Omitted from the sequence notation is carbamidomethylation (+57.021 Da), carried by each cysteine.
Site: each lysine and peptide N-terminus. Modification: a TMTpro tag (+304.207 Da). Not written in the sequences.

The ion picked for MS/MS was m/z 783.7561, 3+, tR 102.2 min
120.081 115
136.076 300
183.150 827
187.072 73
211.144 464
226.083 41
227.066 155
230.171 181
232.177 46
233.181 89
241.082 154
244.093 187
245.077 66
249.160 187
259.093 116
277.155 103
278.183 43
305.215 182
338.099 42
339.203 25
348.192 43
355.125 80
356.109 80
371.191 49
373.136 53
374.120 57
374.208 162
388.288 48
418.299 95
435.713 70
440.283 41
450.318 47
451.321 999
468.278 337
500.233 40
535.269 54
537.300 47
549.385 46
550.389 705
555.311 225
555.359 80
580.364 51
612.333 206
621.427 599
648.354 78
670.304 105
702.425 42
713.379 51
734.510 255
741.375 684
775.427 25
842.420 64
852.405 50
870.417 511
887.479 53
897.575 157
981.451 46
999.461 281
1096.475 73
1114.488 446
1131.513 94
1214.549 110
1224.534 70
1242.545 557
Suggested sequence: YSGEEEDQPIYLAVK
Assignment confidence: 0.99
Chemical formula: C94[13C]14H167N19[15N]4O34
Calculated monoisotopic mass: 2348.2397 Da
Share of listed intensity explained: 87%
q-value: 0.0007
Organism: Rattus norvegicus
Measured neutral mass: 2348.246 Da
Peak annotations:
ion	m/z
imm(Y)	136.076
PI-CO internal	183.150
GE internal	187.072
PI internal	211.144
ED-H2O internal	227.066
EE-H2O internal	241.082
DQ internal	244.093
ED internal	245.077
IY-CO internal	249.160
EE internal	259.093
IY internal	277.155
intact tag	305.215
QPI internal	339.203
YLA internal	348.192
EDQ-H2O internal	355.125
EED-H2O internal	356.109
EDQ internal	373.136
EED internal	374.120
PIY internal	374.208
a1	440.283
y1	451.321
b1	468.278
b2-H2O	537.300
y2	550.389
b2	555.311
b3	612.333
y3	621.427
a4	713.379
y4	734.510
b4	741.375
a5	842.420
b5-H2O	852.405
b5	870.417
y5	897.575
b6-H2O	981.451
b6	999.461
b7-H2O	1096.475
b7	1114.488
a8	1214.549
b8-H2O	1224.534
b8	1242.545

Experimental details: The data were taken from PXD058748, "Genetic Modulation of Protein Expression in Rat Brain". Species: Rattus norvegicus. Recorded for this sample: material: whole brain. Digested with trypsin. Instrument and fragmentation method: Orbitrap Fusion, HCD.